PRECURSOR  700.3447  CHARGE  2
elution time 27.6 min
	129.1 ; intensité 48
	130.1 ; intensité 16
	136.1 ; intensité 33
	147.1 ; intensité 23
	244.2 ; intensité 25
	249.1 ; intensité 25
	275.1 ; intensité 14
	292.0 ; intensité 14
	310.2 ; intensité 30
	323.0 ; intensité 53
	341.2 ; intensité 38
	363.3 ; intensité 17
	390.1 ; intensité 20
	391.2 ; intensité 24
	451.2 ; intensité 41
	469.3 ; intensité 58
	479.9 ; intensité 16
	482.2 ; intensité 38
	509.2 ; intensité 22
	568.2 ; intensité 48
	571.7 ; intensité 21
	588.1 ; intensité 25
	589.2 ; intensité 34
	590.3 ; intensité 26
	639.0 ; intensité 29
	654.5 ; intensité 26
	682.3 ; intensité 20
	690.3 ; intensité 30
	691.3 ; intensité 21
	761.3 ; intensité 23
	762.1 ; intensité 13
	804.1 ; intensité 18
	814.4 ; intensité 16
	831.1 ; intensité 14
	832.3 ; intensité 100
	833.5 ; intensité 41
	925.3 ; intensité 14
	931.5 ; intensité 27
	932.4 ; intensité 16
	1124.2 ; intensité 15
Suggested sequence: (pyro)-QGATQVAATAQGEGK
Estimated confidence: 99%
Chemical formula: C57H94N18O23; Calculated mass: 1398.6739 Da; Error: +0.7 ppm; Explained intensity: 56%; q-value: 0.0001; Residues whose order the peaks leave open: Q1-T4, A10-Q11, G12-G14
Annotated peaks: 832.3 y9; 469.3 b5; 323.0 b4-H2O; 129.1 y1-H2O; 568.2 b6; 833.5 y9 isotope; 451.2 b5-H2O; 341.2 b4; 589.2 y6; 690.3 y7; 931.5 y10; 147.1 y1; 761.3 y8; 682.3 a8; 390.1 y4; 932.4 y10 isotope; 814.4 y9-H2O

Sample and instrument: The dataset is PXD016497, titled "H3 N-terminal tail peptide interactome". The sample was prepared from Xenopus laevis. Sample details: material: egg extract; extract: biotinylated H3.3 N-terminal tail peptide pull-down, streptavidin beads. Protease used: trypsin. Mass spectrometer Orbitrap Fusion, fragmentation HCD. Low-resolution MS/MS; allow 0.5 m/z on fragment masses.